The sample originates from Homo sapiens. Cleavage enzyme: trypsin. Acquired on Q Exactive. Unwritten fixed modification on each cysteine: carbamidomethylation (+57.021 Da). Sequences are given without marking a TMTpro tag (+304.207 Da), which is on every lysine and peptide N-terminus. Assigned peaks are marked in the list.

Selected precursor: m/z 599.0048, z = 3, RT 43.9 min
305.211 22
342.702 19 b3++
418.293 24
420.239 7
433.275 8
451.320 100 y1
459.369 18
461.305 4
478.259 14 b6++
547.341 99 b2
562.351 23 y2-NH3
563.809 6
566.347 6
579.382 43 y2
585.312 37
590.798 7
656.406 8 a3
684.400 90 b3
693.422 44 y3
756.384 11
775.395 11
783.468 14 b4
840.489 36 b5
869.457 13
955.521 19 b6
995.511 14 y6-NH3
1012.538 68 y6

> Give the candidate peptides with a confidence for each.
IEHVGDFNQK 0.99

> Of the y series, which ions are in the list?
y1, y2, y3 and y6.